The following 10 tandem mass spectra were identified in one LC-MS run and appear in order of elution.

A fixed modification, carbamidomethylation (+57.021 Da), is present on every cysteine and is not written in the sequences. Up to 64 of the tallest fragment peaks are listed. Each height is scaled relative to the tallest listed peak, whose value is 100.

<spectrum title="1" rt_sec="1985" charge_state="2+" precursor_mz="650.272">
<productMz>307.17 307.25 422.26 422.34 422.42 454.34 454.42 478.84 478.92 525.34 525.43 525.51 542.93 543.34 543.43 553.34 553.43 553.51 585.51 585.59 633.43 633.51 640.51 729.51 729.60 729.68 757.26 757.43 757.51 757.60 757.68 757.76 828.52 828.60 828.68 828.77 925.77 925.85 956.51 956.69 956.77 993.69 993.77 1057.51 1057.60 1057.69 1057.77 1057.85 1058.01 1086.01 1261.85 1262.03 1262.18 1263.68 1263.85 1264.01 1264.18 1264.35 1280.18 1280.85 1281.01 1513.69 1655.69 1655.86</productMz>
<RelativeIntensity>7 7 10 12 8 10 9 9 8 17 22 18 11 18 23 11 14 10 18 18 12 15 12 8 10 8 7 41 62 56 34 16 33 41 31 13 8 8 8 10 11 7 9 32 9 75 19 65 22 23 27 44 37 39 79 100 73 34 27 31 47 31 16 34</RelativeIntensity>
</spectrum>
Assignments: y2 (307.25), y3 (422.34), b4-H2O (454.34), y8^2 (478.84), b5-H2O (525.43), b5 (543.43), y4 (553.43), b7-H2O (729.60), y6 (757.51), y7 (828.60), y8 (956.77), b9 (993.77), y9 (1057.69)
Sequence: EITQAGM[Oxidation]MDCK
Confidence: 85%
Close rivals: EITQAGMM[Oxidation]DCK - 5%
The peaks do not settle the modification site.

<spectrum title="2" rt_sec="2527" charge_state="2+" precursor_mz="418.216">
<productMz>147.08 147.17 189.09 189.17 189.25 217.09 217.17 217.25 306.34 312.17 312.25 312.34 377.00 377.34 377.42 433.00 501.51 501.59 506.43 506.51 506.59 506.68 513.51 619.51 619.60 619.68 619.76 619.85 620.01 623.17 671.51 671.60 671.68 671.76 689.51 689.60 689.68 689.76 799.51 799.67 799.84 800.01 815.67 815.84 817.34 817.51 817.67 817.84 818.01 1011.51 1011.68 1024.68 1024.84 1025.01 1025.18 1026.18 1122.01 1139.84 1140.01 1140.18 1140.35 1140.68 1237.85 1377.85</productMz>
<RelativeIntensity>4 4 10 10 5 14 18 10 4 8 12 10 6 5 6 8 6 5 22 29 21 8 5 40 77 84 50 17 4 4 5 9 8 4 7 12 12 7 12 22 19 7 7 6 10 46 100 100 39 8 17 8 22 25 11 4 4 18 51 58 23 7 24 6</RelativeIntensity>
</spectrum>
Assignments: y1 (147.17), a2 (189.09), b2 (217.17), b3-H2O (312.25), y3 (377.42), y4 (506.51), y5 (619.68), b6-H2O (671.60), b6 (689.68)
Sequence: DTLEMVK
Confidence: 90%

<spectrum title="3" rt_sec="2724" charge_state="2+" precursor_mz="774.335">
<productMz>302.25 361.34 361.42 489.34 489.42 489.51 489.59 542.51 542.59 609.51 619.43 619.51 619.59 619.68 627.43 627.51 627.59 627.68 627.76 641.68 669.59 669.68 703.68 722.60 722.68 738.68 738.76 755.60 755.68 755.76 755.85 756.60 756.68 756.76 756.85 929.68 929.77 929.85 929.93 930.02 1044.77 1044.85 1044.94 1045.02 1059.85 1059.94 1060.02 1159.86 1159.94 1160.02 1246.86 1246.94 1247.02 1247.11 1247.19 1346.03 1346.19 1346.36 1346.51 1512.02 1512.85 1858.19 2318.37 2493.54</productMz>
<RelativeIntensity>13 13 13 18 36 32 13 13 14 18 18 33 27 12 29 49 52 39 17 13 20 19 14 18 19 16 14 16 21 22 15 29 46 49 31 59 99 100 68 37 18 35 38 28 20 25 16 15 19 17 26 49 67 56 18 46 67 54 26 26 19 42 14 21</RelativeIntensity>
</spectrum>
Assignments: b3 (302.25), y3 (361.42), y4 (489.42), b6 (619.51), y6 (703.68), y8 (929.85), y9 (1044.94), b10 (1059.85), y10 (1159.94), y11 (1246.94), y12 (1346.03)
Sequence: MAVSDDPEDVQEGR
Confidence: 90%

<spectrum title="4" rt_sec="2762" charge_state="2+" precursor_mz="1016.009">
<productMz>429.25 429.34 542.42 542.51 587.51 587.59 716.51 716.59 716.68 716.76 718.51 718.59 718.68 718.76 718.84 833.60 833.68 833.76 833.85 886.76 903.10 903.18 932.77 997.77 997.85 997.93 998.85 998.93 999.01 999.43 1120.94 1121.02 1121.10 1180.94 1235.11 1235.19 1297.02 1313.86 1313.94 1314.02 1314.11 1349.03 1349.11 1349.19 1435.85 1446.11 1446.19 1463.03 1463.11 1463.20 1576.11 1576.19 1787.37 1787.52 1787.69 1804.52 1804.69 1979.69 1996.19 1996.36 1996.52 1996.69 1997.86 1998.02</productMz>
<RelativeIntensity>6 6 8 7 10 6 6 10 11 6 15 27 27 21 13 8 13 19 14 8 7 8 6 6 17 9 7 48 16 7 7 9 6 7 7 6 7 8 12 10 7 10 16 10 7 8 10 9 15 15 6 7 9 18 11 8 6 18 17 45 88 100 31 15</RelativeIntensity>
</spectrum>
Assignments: y6 (718.68), y7 (833.76), y8 (932.77), b9 (998.93), y10 (1121.02), b11-H2O (1180.94), y11 (1235.11), b12-NH3 (1297.02), b12 (1313.94), y12 (1349.11), y13-NH3 (1446.11), y13 (1463.11), y14 (1576.19)
Sequence: LNNNLNNNSTVDSEINKK
Confidence: 90%

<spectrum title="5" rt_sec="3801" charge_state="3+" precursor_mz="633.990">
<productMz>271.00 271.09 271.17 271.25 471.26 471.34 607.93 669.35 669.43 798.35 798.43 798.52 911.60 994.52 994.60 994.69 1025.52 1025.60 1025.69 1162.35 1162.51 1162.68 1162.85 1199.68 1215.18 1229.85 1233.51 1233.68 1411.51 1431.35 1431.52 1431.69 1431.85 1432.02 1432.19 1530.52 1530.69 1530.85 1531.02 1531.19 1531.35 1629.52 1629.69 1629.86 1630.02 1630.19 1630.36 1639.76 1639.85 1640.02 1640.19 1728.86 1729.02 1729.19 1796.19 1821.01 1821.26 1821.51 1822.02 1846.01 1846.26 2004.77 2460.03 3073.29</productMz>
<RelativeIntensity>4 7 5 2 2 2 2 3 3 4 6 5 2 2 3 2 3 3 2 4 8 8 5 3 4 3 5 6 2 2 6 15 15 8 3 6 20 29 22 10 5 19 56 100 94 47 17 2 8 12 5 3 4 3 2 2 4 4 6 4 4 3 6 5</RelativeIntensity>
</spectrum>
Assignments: b3 (271.09), y12 (1431.85), y13 (1530.85), y14 (1629.86), y15 (1729.02)
Sequence: NGVVVYDGEINSLQHQK
Confidence: 85%

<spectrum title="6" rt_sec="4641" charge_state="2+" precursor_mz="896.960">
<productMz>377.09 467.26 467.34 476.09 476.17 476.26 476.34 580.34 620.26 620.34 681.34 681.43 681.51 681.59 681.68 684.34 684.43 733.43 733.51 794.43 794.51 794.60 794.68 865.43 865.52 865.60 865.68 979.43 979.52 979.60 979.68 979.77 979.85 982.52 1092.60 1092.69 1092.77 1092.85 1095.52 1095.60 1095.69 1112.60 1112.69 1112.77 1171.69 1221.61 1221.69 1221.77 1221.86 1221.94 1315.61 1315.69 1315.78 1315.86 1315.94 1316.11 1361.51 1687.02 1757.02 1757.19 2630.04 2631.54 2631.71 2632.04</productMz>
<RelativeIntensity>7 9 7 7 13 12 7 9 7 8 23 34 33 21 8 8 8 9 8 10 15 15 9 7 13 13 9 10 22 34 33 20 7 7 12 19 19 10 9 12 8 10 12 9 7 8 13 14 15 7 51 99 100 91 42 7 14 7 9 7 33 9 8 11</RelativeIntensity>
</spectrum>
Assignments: y3 (467.26), y4 (580.34), y5 (681.43), b6-NH3 (684.43), y6 (794.60), y7 (865.60), y8 (979.60), b9-NH3 (982.52), y9 (1092.69), b10-NH3 (1095.60), b10 (1112.69), y10 (1221.86)
Sequence: LTDNQEINAITLEYR
Confidence: 90%

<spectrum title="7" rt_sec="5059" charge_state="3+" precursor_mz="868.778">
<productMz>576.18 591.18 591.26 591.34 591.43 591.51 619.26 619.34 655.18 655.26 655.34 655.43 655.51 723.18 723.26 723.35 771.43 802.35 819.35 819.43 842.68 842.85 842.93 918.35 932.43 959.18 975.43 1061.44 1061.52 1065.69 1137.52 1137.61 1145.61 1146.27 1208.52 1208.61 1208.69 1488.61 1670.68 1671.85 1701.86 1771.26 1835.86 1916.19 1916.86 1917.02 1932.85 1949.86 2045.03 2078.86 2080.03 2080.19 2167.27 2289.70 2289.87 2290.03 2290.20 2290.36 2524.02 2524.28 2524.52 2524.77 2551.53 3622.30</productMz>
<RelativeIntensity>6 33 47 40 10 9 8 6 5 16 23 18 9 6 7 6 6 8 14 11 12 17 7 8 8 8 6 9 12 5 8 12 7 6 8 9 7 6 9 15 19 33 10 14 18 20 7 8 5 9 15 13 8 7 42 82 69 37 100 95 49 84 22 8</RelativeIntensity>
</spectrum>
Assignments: y7 (655.34), y15^2 (771.43), b14-NH3^2 or b14-H2O^2 (802.35), y18^2 (959.18), b17^2 (975.43), y21^2 (1145.61), b13-H2O (1488.61), y16 (1670.68), y18 (1917.02), b17-NH3 (1932.85), b17 (1949.86), y19 (2080.03), y21 (2290.03)
Sequence: EGQPLYFVETDKVNSEIPSPVAGK
Confidence: 90%

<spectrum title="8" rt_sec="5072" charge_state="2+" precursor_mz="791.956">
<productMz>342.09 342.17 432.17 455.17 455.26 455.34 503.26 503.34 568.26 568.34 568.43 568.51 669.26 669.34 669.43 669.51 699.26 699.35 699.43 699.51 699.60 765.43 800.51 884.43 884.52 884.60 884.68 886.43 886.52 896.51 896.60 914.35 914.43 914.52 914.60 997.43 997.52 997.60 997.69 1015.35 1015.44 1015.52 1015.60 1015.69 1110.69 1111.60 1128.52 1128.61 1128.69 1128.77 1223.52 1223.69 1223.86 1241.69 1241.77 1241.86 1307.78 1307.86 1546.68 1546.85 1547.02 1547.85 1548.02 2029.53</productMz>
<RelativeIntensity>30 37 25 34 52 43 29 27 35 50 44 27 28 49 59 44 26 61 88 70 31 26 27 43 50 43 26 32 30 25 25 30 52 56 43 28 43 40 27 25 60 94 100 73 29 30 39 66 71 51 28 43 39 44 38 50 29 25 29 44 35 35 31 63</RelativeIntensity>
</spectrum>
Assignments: b3 (342.17), y4 (432.17), b4 (455.26), y5 (503.26), b5 (568.34), b6 (669.43), y7 (699.43), b7-H2O (765.43), y8 (800.51), b8 (884.52), y9-H2O (896.51), y9 (914.52), y10 (1015.60), y11-H2O (1110.69), y11 (1128.69), y12 (1241.86), b13 (1307.78)
Sequence: DLIILTNTPVAGVEK
Confidence: 99%

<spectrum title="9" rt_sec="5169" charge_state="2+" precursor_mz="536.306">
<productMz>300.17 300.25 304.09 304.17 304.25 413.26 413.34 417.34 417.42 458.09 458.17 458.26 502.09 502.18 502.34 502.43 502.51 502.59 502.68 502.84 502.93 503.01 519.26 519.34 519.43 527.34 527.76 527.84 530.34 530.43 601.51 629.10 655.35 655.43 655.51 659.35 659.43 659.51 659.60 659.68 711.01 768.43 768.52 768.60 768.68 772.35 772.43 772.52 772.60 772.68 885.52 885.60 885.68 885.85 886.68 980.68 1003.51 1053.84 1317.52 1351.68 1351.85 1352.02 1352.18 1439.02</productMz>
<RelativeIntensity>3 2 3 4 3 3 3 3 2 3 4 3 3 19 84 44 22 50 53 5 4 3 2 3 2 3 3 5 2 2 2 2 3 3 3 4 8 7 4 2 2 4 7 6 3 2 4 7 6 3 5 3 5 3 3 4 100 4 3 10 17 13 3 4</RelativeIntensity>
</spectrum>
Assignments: b3 (300.17), y2 (304.17), b4 (413.26), y3 (417.34), precursor-H2O^2 (527.34), y4 (530.43), b6 (655.43), y5 (659.43), b7 (768.52), y6 (772.52), y7 (885.68)
Sequence: GEILELLER
Confidence: 90%

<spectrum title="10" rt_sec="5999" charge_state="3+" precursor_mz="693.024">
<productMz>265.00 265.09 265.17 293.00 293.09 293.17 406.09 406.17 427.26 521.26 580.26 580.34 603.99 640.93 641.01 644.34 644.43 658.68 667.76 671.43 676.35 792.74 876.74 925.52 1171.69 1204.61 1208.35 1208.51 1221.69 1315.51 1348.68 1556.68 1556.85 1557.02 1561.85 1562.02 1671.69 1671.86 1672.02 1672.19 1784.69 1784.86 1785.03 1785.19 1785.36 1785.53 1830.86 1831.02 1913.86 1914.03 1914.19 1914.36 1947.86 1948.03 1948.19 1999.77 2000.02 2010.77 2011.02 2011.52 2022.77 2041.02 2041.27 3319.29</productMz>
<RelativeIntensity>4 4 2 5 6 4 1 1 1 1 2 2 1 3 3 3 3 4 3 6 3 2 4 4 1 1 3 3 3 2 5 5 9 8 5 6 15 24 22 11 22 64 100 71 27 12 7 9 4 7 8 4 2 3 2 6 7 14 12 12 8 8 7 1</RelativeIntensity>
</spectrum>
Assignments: a2 (265.09), b2 (293.09), b3 (406.17), b4 (521.26), y8-H2O (876.74), y10 (1171.69), y14 (1556.85), y15 (1671.86), y16 (1785.03), y17 (1914.19)
Sequence: YELDSNAINYLAEIHALK
Confidence: 90%

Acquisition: Species listed for the study: Mycoplasmoides genitalium G37 and Mycoplasma mycoides subsp. capri str. GM12. Stationary-phase cells grown in SP4 with maltose, PBS-washed, osmotically lysed, membranes pelleted at 36,000 x g; Rapigest, reduction/alkylation, trypsin/Lys-C digest, C18 cleanup; nanoLC C18 on Orbitrap Velos Pro, top-18 CID DDA. Sample conditions: strain: JCVI-Syn3A; material: membrane-enriched cell fraction; genotype: synthetic minimal genome; medium: SP4 medium with 3 mg/mL maltose; time: stationary phase; extract: trypsin/Lys-C digest, C18 cleanup. The proteins had been digested by trypsin. These spectra were measured on LTQ Orbitrap Velos Pro. Fragment masses are of low resolution, good to about 0.5 m/z.